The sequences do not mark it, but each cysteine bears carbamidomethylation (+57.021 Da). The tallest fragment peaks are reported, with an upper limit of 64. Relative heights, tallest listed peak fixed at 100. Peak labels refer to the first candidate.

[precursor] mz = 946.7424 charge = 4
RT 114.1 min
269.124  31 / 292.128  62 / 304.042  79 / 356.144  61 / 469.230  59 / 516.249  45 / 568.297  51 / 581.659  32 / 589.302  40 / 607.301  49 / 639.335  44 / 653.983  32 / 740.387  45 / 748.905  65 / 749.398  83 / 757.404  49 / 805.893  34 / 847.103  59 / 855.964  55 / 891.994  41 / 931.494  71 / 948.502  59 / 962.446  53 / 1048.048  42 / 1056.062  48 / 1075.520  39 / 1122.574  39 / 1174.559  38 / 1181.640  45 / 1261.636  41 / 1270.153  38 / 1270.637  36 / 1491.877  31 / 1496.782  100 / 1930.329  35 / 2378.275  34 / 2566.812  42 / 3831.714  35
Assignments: 292.128: b3, 356.144: int. PEE, 607.301: b6, 740.387: y13-NH3^2+, 748.905: y13^2+, 847.103: y23^3+, 855.964: y15^2+, 931.494: y8, 948.502: y17^2+, 962.446: b9, 1048.048: y19^2+, 1075.520: b10, 1181.640: y10, 1261.636: y23-NH3^2+, 1270.153: y23^2+, 1496.782: y13
Putative IDs:
- AYGLTTPEEIVAPSLM(+15.99)AQNATLPFAHIDMLGRLLN	0.90
PTMs: oxidation on M16; Backbone bonds with an ion: 11 of 34; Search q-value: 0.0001; Protein match: NAD/NADP octopine/nopaline dehydrogenase, alpha-helical domain-containing protein (TGME49_290200, A0A125YGZ5); Residues: 401-435; Protein's organism: Toxoplasma gondii; Measured neutral mass: 3782.940 Da

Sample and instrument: This one is from Toxoplasma gondii. The study characterizes a predicted protein phosphatase 2A complex (PP2A-2) and Daughter Cell Scaffold proteins needed for cytokinetic abscission in Toxoplasma gondii tachyzoites. Co-immunoprecipitation of epitope-tagged PP2A-A2 (myc) and PP2A-C2 (Ty) from conditional knockdown strains, with the parental DiCre strain as control, was analysed by mass spectrometry to find interacting partners, in one biological replicate; the soluble input fraction was also analysed. Proteins were proteolysed with trypsin. Measurements were performed with Q Exactive HF as the instrument.